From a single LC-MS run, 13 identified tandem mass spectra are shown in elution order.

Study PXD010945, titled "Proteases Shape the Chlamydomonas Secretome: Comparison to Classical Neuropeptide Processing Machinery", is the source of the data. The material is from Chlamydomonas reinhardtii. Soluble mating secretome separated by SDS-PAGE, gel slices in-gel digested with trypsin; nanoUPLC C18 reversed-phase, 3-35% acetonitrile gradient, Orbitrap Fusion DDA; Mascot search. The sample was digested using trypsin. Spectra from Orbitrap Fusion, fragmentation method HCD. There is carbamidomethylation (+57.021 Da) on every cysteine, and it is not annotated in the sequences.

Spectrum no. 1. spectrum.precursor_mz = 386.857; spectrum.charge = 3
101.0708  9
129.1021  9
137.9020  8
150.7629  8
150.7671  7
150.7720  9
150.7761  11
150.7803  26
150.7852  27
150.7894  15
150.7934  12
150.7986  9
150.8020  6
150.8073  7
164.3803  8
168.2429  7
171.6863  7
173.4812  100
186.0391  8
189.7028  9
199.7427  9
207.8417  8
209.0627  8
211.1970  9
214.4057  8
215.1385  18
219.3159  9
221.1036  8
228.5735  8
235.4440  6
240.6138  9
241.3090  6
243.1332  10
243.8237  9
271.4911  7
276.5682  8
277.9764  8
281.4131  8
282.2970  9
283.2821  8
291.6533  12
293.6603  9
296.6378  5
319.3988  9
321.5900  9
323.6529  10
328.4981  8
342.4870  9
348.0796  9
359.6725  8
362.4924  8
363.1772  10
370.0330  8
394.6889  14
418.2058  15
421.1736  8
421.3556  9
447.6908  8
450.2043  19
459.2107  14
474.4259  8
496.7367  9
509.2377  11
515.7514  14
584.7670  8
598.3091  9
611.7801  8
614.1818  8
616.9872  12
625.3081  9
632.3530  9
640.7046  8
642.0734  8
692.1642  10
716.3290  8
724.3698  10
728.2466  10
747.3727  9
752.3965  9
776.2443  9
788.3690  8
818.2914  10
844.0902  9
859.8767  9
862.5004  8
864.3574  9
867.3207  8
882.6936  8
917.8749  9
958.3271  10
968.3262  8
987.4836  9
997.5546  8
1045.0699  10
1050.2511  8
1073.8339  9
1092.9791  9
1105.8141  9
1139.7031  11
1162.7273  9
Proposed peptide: GALEAAHM(+15.99)NTK
How sure: good
Peak identities:
101.0708 → a2
129.1021 → y1-H2O
291.6533 → y5-CH4SO++
323.6529 → y5++
394.6889 → y7++
447.6908 → b9-NH3++
450.2043 → y8-H2O++
459.2107 → y8++
509.2377 → y4
515.7514 → y9++
724.3698 → y7-CH4SO
788.3690 → y7

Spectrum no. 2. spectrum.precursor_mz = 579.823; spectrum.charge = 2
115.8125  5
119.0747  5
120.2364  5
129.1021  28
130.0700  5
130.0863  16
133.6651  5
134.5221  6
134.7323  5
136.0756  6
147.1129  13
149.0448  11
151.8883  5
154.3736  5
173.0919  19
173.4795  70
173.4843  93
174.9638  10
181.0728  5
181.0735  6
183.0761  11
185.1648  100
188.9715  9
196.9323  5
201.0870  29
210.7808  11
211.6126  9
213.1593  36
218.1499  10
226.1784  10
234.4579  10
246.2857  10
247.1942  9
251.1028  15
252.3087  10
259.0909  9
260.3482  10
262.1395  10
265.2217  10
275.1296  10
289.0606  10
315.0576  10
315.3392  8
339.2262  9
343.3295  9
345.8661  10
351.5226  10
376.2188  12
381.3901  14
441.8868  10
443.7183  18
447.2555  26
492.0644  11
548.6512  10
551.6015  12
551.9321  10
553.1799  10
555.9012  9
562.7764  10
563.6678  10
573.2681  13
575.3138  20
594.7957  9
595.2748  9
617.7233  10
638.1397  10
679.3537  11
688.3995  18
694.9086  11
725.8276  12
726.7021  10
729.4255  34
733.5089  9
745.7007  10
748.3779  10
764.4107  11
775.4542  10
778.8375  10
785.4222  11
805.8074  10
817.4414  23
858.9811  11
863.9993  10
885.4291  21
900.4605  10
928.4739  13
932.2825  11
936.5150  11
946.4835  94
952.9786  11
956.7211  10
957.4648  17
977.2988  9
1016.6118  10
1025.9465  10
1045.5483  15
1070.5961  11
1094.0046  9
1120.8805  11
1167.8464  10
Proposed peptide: IVEELQASAAK
How sure: firm
Peak identities:
129.1021 → y1-H2O
130.0863 → y1-NH3
147.1129 → y1
185.1648 → a2
213.1593 → b2
218.1499 → y2
376.2188 → y4
447.2555 → y5
575.3138 → y6
688.3995 → y7
817.4414 → y8
928.4739 → y9-H2O
946.4835 → y9
1045.5483 → y10

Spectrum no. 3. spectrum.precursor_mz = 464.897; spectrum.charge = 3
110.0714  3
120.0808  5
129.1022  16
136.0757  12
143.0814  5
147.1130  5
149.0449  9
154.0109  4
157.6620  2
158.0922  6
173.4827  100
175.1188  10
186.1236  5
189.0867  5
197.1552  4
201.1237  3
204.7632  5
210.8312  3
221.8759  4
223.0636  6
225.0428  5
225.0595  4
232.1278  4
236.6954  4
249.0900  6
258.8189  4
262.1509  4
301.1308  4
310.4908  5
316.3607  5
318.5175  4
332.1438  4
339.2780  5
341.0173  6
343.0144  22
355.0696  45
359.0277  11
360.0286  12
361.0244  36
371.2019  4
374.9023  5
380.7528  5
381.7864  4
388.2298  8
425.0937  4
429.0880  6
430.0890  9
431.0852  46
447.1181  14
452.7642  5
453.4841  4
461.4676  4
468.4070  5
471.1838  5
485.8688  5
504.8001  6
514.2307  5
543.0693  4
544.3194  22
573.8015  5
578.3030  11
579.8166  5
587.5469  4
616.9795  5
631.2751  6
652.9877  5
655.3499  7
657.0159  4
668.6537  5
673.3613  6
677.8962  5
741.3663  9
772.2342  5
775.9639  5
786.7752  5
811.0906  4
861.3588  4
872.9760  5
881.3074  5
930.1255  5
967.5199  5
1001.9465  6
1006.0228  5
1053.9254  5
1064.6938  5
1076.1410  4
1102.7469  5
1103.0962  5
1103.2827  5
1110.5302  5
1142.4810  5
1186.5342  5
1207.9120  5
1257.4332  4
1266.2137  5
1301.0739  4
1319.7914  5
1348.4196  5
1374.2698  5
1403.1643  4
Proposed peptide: M(+15.99)TEVATAEGVNVR
How sure: good
Peak identities:
158.0922 → y1-NH3
175.1188 → y1
249.0900 → b2
371.2019 → y3-NH3
388.2298 → y3
544.3194 → y5
631.2751 → b6-H2O
655.3499 → y6-H2O
673.3613 → y6

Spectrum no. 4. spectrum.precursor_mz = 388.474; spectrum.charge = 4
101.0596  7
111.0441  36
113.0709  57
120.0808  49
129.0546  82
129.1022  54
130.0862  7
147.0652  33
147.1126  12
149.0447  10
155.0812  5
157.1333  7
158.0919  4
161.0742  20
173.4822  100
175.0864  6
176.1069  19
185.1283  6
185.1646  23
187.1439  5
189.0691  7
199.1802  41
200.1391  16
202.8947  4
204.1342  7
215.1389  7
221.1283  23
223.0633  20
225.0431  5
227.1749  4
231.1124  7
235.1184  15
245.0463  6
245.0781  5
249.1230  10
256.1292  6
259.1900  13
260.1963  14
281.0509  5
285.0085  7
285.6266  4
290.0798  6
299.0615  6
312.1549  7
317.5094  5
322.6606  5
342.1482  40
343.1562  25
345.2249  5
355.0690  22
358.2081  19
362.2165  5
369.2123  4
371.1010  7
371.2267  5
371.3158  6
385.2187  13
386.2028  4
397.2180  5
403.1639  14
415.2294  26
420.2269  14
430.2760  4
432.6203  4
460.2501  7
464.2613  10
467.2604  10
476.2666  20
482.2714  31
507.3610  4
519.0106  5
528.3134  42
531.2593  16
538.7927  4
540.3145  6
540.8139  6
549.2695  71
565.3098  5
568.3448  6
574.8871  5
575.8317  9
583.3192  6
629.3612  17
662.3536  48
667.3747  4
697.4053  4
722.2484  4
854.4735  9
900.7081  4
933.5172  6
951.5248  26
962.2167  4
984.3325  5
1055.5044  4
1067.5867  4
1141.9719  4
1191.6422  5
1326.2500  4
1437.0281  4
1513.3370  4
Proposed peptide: GMVIAKPGTITPHTK
How sure: good
Peak identities:
129.1022 → y1-H2O
130.0862 → y1-NH3
147.1126 → y1
161.0742 → a2
189.0691 → b2
385.2187 → y3
464.2613 → y4-H2O
467.2604 → y9-H2O++
476.2666 → y9++
482.2714 → y4
540.3145 → y10++
540.8139 → y10++ isotope
565.3098 → y5-H2O
575.8317 → y11++
583.3192 → y5
697.4053 → b7
854.4735 → y8
933.5172 → y9-H2O
951.5248 → y9
Likely co-fragmented peptide: FTLGPGGK/2 at m/z 388.72, with y2 204.1342, b2 249.1230, y4 358.2081, y5 415.2294, y6 528.3134, y7 629.3612

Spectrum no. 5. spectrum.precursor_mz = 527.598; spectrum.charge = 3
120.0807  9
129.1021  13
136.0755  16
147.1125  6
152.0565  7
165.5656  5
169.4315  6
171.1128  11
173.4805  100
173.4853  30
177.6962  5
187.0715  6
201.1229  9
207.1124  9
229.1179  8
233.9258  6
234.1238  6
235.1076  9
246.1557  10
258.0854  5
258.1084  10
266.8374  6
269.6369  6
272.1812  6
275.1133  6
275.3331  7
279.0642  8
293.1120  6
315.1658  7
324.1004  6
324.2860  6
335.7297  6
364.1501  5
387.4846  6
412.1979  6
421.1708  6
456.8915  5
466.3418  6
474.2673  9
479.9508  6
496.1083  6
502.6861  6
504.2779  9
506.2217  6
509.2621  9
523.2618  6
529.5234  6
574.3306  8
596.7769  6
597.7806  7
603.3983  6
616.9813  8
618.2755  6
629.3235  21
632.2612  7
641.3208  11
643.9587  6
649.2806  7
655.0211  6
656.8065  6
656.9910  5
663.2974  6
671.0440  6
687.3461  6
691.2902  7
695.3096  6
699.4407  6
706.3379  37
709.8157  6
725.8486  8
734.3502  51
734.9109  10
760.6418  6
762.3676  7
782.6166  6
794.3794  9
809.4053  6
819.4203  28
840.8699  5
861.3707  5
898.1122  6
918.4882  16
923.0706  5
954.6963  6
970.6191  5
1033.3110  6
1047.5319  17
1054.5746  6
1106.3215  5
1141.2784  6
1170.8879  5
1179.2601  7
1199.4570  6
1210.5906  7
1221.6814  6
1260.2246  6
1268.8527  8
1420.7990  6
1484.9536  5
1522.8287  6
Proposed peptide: IGEAYEVLSDDNKK
How sure: firm
Peak identities:
129.1021 → y1-H2O
136.0755 → imm(Y)
147.1125 → y1
171.1128 → b2
258.1084 → internal-GEA
364.1501 → internal-EAY
421.1708 → internal-GEAY
504.2779 → y4
641.3208 → y11++
663.2974 → b6
706.3379 → y6
734.3502 → y13++
762.3676 → b7
819.4203 → y7
918.4882 → y8
1047.5319 → y9
1210.5906 → y10

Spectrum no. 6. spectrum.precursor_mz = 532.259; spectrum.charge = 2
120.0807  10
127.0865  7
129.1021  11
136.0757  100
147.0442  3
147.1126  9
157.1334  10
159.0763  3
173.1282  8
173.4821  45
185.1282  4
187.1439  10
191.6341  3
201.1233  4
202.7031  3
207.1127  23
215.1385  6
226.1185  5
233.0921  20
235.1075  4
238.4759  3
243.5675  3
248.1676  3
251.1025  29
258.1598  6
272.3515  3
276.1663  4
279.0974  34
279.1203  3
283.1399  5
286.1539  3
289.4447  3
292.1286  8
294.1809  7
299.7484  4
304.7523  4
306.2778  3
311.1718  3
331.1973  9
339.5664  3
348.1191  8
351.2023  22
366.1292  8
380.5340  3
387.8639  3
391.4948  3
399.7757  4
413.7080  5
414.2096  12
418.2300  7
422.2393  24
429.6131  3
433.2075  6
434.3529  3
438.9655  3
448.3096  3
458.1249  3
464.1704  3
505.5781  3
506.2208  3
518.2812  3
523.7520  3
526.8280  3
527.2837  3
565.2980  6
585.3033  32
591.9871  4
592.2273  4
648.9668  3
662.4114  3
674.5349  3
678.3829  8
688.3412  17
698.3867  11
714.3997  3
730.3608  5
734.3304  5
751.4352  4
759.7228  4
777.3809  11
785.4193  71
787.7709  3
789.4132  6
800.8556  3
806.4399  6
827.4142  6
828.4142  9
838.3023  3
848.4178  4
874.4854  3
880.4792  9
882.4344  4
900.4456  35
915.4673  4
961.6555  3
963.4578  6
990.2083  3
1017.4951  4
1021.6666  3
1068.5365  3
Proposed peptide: YDSLYAGFK
How sure: firm
Peak identities:
120.0807 → imm(F)
129.1021 → y1-H2O
136.0757 → imm(Y)
147.1126 → y1
173.1282 → internal-SL-CO
201.1233 → internal-SL
207.1127 → internal-YA-CO
235.1075 → internal-YA
251.1025 → a2
279.0974 → b2
292.1286 → internal-YAG
294.1809 → y2
348.1191 → b3-H2O
351.2023 → y3
366.1292 → b3
422.2393 → y4
585.3033 → y5
698.3867 → y6
785.4193 → y7
882.4344 → y8-H2O
900.4456 → y8

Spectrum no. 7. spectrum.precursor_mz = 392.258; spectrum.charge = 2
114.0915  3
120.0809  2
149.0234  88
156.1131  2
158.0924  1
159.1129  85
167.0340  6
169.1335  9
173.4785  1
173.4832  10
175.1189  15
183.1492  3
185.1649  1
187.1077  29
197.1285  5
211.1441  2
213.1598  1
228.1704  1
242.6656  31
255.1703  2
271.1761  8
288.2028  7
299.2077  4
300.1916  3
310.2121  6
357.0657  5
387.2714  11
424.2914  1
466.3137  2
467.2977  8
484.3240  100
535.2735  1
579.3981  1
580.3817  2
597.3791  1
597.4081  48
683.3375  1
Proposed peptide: SVLPVLR
How sure: firm
Peak identities:
158.0924 → y1-NH3
159.1129 → a2
169.1335 → internal-PV-CO
175.1189 → y1
183.1492 → internal-LP-CO
185.1649 → internal-VL-CO
187.1077 → b2
197.1285 → internal-PV
211.1441 → internal-LP
213.1598 → internal-VL
242.6656 → y4++
271.1761 → y2-NH3
288.2028 → y2
299.2077 → y5++
300.1916 → b3
310.2121 → internal-VLP
387.2714 → y3
466.3137 → y4-H2O
467.2977 → y4-NH3
484.3240 → y4
580.3817 → y5-NH3
597.4081 → y5

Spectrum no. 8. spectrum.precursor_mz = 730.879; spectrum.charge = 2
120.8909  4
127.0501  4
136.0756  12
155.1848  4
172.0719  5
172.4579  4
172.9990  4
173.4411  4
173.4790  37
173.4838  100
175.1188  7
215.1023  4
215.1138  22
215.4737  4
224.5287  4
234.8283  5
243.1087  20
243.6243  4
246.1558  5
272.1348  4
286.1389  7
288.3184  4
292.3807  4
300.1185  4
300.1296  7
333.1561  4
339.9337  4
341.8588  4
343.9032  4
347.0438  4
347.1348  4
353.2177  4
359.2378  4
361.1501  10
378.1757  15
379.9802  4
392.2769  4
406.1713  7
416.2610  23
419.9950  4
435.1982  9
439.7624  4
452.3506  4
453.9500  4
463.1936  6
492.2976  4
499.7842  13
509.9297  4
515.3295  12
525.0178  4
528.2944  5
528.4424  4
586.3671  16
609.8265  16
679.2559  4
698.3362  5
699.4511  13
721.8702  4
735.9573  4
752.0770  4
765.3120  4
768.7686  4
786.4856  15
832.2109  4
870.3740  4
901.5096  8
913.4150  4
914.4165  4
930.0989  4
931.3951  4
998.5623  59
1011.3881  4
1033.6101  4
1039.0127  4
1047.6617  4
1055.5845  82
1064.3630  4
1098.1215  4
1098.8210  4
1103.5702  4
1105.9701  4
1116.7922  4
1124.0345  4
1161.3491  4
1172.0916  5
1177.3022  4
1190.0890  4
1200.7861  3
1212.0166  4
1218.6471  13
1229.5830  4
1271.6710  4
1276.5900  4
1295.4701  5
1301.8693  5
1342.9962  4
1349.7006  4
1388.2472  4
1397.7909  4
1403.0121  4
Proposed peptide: GGGAYGPDSLAVGIAR
How sure: firm
Peak identities:
136.0756 → imm(Y)
172.0719 → b3
175.1188 → y1
215.1138 → a4
243.1087 → b4
246.1558 → y2
300.1185 → internal-PDS
359.2378 → y3
378.1757 → a5
406.1713 → b5
416.2610 → y4
435.1982 → a6
463.1936 → b6
499.7842 → y10++
515.3295 → y5
528.2944 → y11++
586.3671 → y6
609.8265 → y12++
699.4511 → y7
721.8702 → parent-H2O++
786.4856 → y8
901.5096 → y9
998.5623 → y10
1055.5845 → y11
1218.6471 → y12
1271.6710 → y13-H2O

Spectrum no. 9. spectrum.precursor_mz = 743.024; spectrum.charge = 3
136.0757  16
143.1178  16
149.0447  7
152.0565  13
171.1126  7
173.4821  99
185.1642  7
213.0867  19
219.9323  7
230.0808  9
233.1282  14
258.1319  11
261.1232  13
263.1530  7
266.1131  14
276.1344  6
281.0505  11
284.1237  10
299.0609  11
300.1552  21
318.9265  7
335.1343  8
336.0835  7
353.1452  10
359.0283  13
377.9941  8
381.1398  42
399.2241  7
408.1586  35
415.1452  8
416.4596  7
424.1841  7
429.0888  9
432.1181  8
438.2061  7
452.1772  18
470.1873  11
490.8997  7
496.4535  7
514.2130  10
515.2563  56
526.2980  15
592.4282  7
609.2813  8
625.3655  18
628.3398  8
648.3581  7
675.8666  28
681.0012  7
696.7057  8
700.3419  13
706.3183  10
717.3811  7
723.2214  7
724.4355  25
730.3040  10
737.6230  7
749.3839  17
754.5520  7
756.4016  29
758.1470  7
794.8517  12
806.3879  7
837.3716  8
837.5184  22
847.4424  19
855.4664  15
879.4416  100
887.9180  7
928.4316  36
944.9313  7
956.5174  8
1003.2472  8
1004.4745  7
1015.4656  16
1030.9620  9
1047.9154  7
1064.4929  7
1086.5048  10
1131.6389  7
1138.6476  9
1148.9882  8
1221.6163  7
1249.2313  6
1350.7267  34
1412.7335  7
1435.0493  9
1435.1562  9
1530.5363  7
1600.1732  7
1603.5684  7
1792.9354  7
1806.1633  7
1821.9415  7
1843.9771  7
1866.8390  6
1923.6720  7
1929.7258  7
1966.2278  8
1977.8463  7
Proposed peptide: EGPDAPYM(+15.99)PDSDVIVVHLEK
How sure: good
Peak identities:
136.0757 → imm(Y)
266.1131 → b3-H2O
284.1237 → b3
381.1398 → b4-H2O
408.1586 → internal-PYM(+15.99)
415.1452 → internal-PDSD
452.1772 → b5-H2O
470.1873 → b5
514.2130 → internal-PDSDV
526.2980 → y4
625.3655 → y5
675.8666 → y12++
681.0012 → y18+++
717.3811 → y13-CH4SO++
724.4355 → y6
730.3040 → b7
749.3839 → y13++
837.5184 → y7
847.4424 → y15-CH4SO++
879.4416 → y15++
1138.6476 → y10
1350.7267 → y12

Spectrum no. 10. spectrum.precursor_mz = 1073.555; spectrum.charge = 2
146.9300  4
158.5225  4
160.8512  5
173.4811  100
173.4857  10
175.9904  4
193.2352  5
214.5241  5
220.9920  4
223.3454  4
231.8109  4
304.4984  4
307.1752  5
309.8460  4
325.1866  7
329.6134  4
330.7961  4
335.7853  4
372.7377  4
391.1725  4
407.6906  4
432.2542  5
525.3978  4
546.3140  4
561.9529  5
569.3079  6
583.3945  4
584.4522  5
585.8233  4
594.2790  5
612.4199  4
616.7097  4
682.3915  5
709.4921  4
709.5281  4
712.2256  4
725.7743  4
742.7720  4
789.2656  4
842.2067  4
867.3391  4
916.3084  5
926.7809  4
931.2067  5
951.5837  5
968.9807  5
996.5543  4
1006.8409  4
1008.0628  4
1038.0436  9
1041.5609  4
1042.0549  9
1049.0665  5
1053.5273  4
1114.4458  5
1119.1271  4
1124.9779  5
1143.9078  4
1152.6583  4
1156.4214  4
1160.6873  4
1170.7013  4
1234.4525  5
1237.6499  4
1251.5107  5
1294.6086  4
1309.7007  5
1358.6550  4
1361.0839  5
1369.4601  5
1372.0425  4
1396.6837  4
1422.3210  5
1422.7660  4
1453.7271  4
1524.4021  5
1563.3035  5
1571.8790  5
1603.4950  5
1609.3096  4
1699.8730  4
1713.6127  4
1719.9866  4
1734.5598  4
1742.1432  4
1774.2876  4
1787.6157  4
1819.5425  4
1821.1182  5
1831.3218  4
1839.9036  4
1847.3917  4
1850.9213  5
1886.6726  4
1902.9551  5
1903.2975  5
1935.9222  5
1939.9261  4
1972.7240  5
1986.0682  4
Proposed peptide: LPNPFIIGSGPPGTNYQVM(+15.99)K
How sure: good
Peak identities:
307.1752 → b3-H2O
325.1866 → b3
569.3079 → b5
682.3915 → b6
996.5543 → b10
1041.5609 → parent-CH4SO++
1042.0549 → parent-CH4SO++ isotope
1294.6086 → y12

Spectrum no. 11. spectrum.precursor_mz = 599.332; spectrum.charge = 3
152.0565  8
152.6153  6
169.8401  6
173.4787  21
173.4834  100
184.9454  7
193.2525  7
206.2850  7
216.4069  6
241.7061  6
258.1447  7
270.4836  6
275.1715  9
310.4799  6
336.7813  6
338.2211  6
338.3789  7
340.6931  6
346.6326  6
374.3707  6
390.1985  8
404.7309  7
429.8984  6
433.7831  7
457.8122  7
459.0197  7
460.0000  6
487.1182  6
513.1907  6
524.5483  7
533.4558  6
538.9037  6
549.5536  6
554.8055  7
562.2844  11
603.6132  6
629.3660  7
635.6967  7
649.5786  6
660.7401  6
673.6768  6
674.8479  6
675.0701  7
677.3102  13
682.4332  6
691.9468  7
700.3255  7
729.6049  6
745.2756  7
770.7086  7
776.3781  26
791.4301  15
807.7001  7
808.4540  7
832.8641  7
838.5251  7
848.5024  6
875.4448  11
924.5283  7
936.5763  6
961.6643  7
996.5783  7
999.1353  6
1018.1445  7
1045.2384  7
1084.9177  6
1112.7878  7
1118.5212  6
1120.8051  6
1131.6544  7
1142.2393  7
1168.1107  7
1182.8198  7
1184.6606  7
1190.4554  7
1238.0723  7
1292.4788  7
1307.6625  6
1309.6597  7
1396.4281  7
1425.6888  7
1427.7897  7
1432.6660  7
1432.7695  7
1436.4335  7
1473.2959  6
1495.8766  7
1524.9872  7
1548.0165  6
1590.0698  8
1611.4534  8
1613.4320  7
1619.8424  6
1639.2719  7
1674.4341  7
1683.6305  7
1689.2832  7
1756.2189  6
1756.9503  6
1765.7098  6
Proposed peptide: INDGPVLVLVVDTADQK
How sure: good
Peak identities:
258.1447 → y2-NH3
275.1715 → y2
390.1985 → y3
562.2844 → y5
677.3102 → y6
776.3781 → y7
791.4301 → b8-NH3
808.4540 → b8
875.4448 → y8

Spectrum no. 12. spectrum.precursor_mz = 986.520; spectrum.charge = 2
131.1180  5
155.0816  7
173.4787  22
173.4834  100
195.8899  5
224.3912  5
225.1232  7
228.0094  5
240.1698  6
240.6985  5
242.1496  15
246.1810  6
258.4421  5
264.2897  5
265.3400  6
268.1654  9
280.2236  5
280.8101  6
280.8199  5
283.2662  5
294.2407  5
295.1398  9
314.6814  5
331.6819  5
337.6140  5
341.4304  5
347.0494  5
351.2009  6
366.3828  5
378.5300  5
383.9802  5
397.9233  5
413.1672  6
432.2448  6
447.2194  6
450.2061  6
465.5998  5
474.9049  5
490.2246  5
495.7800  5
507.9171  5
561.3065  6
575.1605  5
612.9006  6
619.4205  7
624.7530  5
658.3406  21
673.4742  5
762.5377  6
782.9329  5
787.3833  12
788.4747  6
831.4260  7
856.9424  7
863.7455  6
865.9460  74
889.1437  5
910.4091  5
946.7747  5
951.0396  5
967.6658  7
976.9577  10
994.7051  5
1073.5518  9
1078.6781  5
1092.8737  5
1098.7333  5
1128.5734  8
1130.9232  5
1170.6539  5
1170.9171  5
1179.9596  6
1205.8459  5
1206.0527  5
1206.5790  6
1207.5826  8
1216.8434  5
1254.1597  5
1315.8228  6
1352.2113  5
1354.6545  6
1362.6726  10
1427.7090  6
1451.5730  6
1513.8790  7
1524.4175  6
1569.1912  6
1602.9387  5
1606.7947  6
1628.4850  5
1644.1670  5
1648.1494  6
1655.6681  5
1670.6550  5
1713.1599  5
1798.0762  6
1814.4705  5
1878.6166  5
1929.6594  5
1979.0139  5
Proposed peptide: IQPGITFSDLIEPEADVK
How sure: good
Peak identities:
225.1232 → b2-NH3
242.1496 → b2
246.1810 → y2
268.1654 → internal-PGI
413.1672 → internal-PEAD
432.2448 → y4
658.3406 → y6
787.3833 → y7
856.9424 → y16-H2O++
865.9460 → y16++
1128.5734 → y10
1362.6726 → y12

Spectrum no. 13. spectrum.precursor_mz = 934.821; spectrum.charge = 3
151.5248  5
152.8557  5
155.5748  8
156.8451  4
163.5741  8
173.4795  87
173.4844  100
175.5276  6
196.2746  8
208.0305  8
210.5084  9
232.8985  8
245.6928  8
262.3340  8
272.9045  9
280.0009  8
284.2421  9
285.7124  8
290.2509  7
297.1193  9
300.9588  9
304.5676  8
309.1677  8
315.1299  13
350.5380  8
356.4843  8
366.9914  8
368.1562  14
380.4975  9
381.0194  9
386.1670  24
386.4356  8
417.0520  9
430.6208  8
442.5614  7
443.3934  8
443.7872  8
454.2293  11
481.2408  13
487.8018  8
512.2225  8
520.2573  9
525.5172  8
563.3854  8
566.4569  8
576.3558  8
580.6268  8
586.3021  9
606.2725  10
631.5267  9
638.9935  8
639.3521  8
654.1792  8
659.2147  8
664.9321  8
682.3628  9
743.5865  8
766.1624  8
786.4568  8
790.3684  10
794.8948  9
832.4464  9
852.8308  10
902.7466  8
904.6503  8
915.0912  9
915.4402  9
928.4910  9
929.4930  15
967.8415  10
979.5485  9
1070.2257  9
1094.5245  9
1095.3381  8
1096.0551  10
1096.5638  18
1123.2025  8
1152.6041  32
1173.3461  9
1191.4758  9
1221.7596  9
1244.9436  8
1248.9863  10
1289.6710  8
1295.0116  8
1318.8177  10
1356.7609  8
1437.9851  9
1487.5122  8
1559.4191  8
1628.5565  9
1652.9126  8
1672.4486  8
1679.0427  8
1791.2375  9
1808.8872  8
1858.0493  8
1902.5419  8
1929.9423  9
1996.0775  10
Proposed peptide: EANAIICQALQNISPHIPIISEENK
How sure: good
Peak identities:
297.1193 → b3-H2O
315.1299 → b3
368.1562 → b4-H2O
386.1670 → b4
481.2408 → b5-H2O
606.2725 → y5
682.3628 → y12++
832.4464 → y7
929.4930 → y8
1096.0551 → y19++
1096.5638 → y19++ isotope
1152.6041 → y20++